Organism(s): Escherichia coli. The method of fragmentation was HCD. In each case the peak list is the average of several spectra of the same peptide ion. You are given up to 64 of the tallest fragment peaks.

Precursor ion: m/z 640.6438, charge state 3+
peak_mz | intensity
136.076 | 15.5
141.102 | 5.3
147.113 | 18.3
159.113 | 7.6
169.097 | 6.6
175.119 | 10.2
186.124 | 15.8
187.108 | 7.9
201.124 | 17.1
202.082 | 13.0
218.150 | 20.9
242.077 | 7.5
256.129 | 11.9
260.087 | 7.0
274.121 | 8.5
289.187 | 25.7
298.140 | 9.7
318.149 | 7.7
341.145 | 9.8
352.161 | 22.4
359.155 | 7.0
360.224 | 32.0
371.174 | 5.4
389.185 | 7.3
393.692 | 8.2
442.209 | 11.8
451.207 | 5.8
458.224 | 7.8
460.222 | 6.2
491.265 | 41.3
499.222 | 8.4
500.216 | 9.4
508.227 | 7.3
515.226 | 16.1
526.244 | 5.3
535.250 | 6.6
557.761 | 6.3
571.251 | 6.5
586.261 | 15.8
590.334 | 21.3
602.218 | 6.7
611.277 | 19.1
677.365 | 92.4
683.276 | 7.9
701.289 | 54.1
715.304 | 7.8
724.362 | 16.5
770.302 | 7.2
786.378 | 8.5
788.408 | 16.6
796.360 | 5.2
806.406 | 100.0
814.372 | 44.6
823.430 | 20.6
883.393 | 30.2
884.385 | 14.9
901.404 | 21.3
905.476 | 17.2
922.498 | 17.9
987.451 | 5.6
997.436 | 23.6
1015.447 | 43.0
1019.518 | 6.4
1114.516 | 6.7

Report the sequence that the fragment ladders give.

In neutral form, the 3+ precursor at m/z 640.6438 has a mass of 1918.910 Da.

Here is the y series, read from the C-terminus and starting from water plus a proton (19.018):
y1 147.113: +128.095 = K
y2 218.150: +71.037 = A
y3 289.187: +71.037 = A
y4 360.224: +71.037 = A
y5 491.265: +131.041 = M
y6 590.334: +99.069 = V
y7 677.365: +87.031 = S
y8 806.406: +129.041 = E
y9 905.476: +99.070 = V
y10 1019.518: +114.042 = N
From the last y ion to the whole peptide (MH+): 900.40 = an unread stretch

The b series is read from the N-terminus and starts from a proton (1.007):
b(n) 352.161: +351.154 = an unread stretch
b(n) 515.226: +163.065 = Y
b(n) 586.261: +71.035 = A
b(n) 701.289: +115.028 = D
b(n) 814.372: +113.083 = L/I
b(n) 901.404: +87.032 = S
b(n) 1015.447: +114.043 = N
b(n) 1114.516: +99.069 = V

Result: [351.154]YADLSNVESVMAAAK, incomplete where a mass is shown. L is written for L/I.

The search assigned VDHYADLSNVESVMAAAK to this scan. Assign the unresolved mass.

351.154: VDH, 351.154 by calculation
Total: 1918.909 Da calculated, 1918.910 Da from the precursor.

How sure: near certain, 99%
Fragment annotation: imm Y 136.08 | y1 147.11 | a2 187.11 | y2-NH3 201.12 | SN internal 202.08 | y2 218.15 | MAA internal 274.12 | y3 289.19 | SVM internal 318.15 | b3 352.16 | y4 360.22 | SVMA internal 389.19 | b8(2+) 451.21 | y5 491.27 | b9-H2O(2+) 499.22 | b9(2+) 508.23 | b4 515.23 | b10(2+) 557.76 | b5 586.26 | y6 590.33 | y7 677.37 | b6-H2O 683.28 | b6 701.29 | a7 786.38 | b7-H2O 796.36 | y8 806.41 | b7 814.37 | b8-H2O 883.39 | b8-H2O isotope 884.39 | b8 901.40 | y9 905.48 | a9 987.45 | b9-H2O 997.44 | b9 1015.45 | y10 1019.52 | b10 1114.52